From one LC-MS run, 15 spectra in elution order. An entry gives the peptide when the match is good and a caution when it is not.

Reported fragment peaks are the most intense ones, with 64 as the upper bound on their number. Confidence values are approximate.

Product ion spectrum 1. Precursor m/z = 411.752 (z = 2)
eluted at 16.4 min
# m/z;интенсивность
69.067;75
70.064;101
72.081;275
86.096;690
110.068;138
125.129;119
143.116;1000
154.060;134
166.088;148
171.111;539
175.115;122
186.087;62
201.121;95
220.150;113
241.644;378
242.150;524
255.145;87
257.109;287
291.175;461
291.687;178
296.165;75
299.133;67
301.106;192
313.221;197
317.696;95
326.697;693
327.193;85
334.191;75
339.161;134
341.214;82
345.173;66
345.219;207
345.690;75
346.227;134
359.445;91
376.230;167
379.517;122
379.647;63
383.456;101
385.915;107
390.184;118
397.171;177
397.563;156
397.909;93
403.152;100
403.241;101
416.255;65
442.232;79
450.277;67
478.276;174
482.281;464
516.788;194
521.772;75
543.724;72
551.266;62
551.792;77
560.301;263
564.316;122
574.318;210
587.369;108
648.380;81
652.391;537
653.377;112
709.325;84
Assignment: unassigned

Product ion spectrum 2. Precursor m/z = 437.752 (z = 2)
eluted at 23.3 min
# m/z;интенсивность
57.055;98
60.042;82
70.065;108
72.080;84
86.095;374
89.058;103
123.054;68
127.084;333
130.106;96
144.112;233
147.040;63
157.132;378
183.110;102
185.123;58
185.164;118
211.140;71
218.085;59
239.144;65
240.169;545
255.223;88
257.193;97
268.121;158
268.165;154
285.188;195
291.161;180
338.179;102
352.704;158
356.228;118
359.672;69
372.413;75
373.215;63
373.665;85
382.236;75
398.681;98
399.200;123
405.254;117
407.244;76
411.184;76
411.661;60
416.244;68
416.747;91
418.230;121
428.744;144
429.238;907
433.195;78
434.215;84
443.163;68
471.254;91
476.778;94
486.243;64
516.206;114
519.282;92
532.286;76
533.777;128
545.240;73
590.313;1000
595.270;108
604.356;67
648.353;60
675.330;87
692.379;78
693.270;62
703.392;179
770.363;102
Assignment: K[+43.0058]LADLSGK
Confidence: high
Competing matches: none in contention
Marked peaks:
y6: 590.313
p-NH3++: 429.238
Imm-L/I: 86.095
a1: 144.112
b2: 285.188
y3: 291.161
y7: 703.392
b2-NH3: 268.165
p-H2O++: 428.744
b3: 356.228
a2: 257.193
y5: 519.282
b4: 471.254

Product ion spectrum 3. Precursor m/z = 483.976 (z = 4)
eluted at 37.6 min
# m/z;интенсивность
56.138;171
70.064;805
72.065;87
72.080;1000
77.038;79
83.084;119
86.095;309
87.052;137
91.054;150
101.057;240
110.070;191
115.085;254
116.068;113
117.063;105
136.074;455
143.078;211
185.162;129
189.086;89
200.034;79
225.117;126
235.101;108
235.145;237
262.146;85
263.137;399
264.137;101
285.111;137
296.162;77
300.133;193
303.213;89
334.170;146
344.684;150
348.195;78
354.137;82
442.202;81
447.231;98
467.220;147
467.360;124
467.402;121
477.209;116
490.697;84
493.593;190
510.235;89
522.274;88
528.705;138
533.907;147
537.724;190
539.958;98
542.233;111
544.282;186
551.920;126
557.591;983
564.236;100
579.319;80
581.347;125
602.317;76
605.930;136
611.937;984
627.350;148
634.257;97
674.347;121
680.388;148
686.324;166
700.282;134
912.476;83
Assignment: VYAAVSEKPGDSFPNASR with a calcium ion in place of two protons (+37.947 Da); the site is not settled
Confidence: low
Competing matches: none in contention
Marked peaks:
Imm-V: 72.080
y17+++: 611.937
y16+++: 557.591
Imm-P: 70.064
Imm-Y: 136.074
b2: 263.137
a2: 235.145
y5: 544.282
y15+++: 533.907
b3: 334.170
y13+++: 477.209
y5-NH3++: 264.137
y4: 447.231
y14+++: 510.235

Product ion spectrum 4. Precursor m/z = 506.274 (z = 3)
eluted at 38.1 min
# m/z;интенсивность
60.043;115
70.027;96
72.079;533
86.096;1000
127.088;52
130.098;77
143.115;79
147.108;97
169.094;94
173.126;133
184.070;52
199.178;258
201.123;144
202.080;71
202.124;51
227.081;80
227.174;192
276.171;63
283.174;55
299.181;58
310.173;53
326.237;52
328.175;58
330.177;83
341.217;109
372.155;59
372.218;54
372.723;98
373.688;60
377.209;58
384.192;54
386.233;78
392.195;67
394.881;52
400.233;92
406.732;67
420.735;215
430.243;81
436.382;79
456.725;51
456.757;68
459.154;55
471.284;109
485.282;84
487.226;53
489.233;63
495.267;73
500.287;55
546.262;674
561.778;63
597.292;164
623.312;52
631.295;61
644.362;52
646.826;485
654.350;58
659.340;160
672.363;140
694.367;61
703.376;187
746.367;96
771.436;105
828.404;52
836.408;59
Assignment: TVK[+43.0058]VSNVSLGANER
Confidence: high
Competing matches: none in contention
Marked peaks:
Imm-L/I: 86.096
y5: 546.262
Imm-V: 72.079
b8-H2O++: 420.735
y6: 659.340
b2: 201.123
b6: 672.363
a2: 173.126
Imm-S: 60.043
b4: 471.284
b7: 771.436
y7: 746.367
y6++: 330.177
internal SN: 202.080
y4: 489.233
y7++: 373.688
b6-NH3++: 328.175
b6-H2O: 654.350
b7-H2O++: 377.209
b3: 372.218
a6: 644.362
y8-NH3: 828.404
internal SN-H2O: 184.070
b2 M+1: 202.124

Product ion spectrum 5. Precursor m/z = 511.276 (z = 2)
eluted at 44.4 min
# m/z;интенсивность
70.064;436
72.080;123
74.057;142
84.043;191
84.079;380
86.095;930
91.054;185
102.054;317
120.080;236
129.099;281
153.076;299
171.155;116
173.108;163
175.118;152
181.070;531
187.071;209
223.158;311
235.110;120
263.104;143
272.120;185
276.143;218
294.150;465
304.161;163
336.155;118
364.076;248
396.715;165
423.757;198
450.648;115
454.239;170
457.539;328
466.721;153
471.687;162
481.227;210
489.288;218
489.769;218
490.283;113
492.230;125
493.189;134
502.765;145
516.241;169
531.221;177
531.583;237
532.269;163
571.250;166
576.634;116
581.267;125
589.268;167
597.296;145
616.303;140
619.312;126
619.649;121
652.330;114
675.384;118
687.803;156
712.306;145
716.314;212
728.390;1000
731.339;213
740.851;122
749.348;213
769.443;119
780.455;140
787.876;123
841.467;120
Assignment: [+43.0058]-HIPVIDER
Confidence: high
Competing matches: none in contention
Marked peaks:
y6: 728.390
Imm-L/I: 86.095
b1: 181.070
b2: 294.150
Imm-P: 70.064
Imm-E: 102.054
a1: 153.076
b2-H2O: 276.143
Imm-E-H2O: 84.043
y2: 304.161
y4: 532.269
y1: 175.118
p-NH3++: 502.765
Imm-V: 72.080
y7: 841.467
b4: 490.283

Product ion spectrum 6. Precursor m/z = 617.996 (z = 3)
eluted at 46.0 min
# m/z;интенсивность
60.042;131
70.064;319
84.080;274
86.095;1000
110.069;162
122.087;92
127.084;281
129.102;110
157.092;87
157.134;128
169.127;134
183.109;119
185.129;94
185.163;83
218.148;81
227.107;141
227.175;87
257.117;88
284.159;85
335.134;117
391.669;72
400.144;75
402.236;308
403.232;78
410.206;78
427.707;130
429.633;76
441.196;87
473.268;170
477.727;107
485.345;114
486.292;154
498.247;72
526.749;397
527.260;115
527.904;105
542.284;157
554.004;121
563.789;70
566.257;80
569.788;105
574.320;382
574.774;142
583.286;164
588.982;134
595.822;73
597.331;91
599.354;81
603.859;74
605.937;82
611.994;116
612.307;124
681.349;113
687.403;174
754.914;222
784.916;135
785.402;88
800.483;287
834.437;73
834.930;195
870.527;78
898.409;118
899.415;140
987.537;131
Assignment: ALC[+57.0215]ADHNVK[+43.0058]LITAPSAK
Confidence: high
Competing matches: none in contention
Marked peaks:
Imm-L/I: 86.095
b9++: 526.749
y6: 574.320
Imm-P: 70.064
y4: 402.236
y8: 800.483
Imm-K-NH3: 84.080
y7: 687.403
y5: 473.268
b10++: 583.286
Imm-H: 110.069
y9++: 486.292
b10-NH3++: 574.774
a2: 157.134
p-H2O+++: 611.994
b12-H2O++: 681.349
y1-H2O: 129.102
b2: 185.129
internal LI: 227.175
b8++: 441.196
y2: 218.148
y15++: 834.437
b7++: 391.669

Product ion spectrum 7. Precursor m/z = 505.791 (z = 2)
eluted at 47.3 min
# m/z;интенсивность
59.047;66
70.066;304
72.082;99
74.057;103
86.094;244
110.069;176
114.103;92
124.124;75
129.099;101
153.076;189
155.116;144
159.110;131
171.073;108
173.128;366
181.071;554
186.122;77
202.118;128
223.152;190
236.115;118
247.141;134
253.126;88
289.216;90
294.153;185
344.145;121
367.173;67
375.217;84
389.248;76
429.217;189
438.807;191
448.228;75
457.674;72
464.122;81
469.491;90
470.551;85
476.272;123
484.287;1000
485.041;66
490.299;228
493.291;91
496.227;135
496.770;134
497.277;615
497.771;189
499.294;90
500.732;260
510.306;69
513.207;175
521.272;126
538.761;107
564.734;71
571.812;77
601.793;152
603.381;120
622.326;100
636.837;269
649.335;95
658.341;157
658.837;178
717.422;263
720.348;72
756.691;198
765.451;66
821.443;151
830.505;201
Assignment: [+43.0058]-HLNITLTR
Confidence: high
Competing matches: none in contention
Marked peaks:
p-NH3++: 497.277
b1: 181.071
y6: 717.422
Imm-L/I: 86.094
y4: 490.299
y7: 830.505
a1: 153.076
b2: 294.153
Imm-H: 110.069
b4: 521.272
y5: 603.381
b5: 622.326
y3: 389.248

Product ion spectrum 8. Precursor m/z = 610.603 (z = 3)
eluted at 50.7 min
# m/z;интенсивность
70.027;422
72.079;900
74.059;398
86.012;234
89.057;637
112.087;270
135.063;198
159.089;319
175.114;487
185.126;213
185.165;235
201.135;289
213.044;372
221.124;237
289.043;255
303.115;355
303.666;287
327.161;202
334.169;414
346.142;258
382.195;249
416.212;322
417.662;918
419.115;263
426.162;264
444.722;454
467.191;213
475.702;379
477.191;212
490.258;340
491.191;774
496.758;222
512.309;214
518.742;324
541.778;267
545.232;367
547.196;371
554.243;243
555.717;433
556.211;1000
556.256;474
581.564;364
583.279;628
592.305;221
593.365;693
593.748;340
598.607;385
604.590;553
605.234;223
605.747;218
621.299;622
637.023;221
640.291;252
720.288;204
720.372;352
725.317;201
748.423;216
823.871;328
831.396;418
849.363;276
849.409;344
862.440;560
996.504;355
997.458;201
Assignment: N[+0.9840]NHSHNEFEVSDMLR
Confidence: very low
Competing matches: NN[+0.9840]HSHNEFEVSDMLR, very low; NNHSHN[+0.9840]EFEVSDMLR, very low
Positional isomers that this scan does not fully resolve.
Marked peaks, assuming the first:
b7++: 417.662
Imm-V: 72.079
b8++: 491.191
y5: 621.299
p-H2O+++: 604.590
b9++: 555.717
y7-H2O: 831.396
b9-NH3++: 547.196
y6: 720.372
y7: 849.409
y7-H2O++: 416.212
y14-NH3++: 849.363
Imm-R-NH3: 112.087

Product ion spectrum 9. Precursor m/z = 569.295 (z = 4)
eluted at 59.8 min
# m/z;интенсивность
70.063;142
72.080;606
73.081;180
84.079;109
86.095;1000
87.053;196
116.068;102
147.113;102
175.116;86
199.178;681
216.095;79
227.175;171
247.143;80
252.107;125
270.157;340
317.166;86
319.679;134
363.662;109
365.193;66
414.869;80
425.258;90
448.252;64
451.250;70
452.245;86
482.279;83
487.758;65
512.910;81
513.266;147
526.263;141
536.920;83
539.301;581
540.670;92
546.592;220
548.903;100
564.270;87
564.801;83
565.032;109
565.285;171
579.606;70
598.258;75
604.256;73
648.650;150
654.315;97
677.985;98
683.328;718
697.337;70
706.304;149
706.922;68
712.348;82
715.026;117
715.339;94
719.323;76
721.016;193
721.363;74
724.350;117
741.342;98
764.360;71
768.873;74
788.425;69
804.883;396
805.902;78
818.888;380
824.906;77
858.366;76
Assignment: LISTSEVILPNSENTVGGHLR + a potassium ion in place of a proton (+37.956 Da) (site open)
Confidence: low
Competing matches: none in contention
Marked peaks:
Imm-L/I: 86.095
y19+++: 683.328
a2: 199.178
Imm-V: 72.080
y5: 539.301
y5++: 270.157
y20+++: 721.016
b2: 227.175
p-NH3++++ M+1: 565.285
Imm-P: 70.063
internal GGH: 252.107
p-NH3++++: 565.032
y18+++: 654.315
y3: 425.258
y1: 175.116
y4: 482.279
y7+++: 247.143
internal NT: 216.095
y14-NH3++: 764.360
internal GGHL: 365.193

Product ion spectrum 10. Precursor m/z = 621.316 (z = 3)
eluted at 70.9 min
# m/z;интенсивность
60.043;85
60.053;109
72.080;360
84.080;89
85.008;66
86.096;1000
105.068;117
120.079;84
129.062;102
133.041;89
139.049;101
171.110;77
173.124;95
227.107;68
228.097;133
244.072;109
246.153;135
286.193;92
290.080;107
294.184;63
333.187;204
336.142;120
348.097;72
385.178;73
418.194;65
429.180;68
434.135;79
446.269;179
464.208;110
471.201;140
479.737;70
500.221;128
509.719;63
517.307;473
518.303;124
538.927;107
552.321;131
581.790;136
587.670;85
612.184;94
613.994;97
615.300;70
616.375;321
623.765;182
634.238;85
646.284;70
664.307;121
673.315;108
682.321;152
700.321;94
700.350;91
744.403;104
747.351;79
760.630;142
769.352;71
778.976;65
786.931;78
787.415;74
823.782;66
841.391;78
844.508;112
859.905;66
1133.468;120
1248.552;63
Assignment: none found

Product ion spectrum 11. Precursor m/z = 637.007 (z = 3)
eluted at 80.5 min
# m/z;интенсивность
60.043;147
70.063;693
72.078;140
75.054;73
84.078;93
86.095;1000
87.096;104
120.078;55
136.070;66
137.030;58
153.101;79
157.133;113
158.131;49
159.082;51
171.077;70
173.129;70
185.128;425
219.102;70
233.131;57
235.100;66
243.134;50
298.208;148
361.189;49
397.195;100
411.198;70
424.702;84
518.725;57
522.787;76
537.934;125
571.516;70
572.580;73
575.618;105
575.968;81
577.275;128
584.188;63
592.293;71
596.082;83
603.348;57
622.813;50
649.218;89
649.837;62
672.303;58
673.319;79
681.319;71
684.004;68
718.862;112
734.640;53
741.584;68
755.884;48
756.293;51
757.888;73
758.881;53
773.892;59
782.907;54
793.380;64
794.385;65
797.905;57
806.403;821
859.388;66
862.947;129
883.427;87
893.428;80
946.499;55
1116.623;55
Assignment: no confident match

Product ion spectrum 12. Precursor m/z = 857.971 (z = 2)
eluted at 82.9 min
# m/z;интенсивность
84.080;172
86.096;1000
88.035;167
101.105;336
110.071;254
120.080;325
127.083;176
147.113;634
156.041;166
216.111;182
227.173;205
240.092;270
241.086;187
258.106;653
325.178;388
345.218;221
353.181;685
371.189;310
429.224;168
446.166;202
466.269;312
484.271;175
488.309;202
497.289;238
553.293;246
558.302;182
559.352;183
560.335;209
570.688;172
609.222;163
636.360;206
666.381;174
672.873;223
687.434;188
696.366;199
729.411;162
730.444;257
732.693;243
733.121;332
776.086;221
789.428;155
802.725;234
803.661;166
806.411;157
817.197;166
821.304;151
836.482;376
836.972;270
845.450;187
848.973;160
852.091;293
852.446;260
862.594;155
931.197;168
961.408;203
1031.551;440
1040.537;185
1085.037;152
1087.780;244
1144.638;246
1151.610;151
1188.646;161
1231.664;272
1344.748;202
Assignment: EQILSIWDK[+43.0058]AEVIK
Confidence: high
Competing matches: none in contention
Marked peaks:
Imm-L/I: 86.096
b3-H2O: 353.181
b2: 258.106
y1: 147.113
y8: 1031.551
b4-H2O: 466.269
b3: 371.189
y10: 1231.664
b7-H2O: 852.446
y6: 730.444
y9: 1144.638
b5-H2O: 553.293
y11++: 672.873
internal IL: 227.173
y4: 488.309
y11: 1344.748
b2-NH3: 241.086
y5: 559.352
b4: 484.271
b6-H2O: 666.381
Imm-K-NH3: 84.080
y12++: 729.411
p-H2O++: 848.973

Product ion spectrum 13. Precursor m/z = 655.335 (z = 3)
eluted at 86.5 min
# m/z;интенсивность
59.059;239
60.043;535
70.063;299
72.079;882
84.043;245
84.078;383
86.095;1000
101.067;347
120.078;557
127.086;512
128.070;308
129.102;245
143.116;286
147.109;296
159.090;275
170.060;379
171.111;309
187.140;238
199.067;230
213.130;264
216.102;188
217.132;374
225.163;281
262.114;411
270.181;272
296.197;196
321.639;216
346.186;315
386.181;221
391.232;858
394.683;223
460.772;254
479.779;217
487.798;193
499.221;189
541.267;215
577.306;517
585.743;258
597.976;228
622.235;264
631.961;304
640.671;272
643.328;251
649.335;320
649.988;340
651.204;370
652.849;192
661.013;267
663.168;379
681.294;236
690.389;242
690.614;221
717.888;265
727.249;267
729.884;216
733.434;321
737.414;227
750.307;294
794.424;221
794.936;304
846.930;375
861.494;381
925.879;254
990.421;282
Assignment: FNDPSVQSDIK[+43.0058]LWPFK
Confidence: high
Competing matches: none in contention
Marked peaks:
Imm-L/I: 86.095
Imm-V: 72.079
y3: 391.232
Imm-F: 120.078
Imm-S: 60.043
y4: 577.306
b2: 262.114
y6: 861.494
p-H2O+++: 649.335
Imm-P: 70.063
y1: 147.109
b9: 990.421
Imm-W: 159.090
Imm-Q-NH3: 84.043
y1-H2O: 129.102
y5: 690.389
y13++: 794.424
y7++: 487.798
y10++: 652.849

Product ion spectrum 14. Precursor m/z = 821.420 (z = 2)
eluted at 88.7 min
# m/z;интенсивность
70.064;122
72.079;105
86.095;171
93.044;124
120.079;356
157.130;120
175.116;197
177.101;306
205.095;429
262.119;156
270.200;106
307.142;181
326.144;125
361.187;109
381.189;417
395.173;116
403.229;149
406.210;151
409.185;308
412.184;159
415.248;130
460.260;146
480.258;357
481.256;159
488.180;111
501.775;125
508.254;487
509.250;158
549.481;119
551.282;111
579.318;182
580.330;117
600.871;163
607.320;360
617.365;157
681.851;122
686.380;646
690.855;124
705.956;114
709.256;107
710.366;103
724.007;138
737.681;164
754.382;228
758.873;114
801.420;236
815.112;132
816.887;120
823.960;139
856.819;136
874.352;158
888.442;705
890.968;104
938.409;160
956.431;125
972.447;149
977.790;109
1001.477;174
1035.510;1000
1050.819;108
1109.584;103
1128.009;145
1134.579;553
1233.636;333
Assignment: unidentified

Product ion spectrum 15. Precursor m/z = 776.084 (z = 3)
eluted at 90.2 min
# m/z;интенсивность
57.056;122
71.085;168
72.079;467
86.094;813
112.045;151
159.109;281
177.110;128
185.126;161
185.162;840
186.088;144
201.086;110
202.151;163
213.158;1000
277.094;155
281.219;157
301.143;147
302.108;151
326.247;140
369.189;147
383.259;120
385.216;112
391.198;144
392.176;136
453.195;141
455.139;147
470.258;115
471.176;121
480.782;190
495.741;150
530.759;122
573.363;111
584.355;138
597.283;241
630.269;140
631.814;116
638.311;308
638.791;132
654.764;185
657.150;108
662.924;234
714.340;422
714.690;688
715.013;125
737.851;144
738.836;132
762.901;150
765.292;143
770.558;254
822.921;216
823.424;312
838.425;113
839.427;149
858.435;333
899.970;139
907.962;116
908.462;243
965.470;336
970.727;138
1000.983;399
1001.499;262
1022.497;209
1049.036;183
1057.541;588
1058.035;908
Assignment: no confident match

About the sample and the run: The sample derives from Morus alba. Sample details: material: suspension culture cells; extract: total protein, phenol extraction, tryptic digest. Peptides were generated by digestion with trypsin. MS/MS on 6550 iFunnel Q-TOF LC/MS, fragmentation by CID.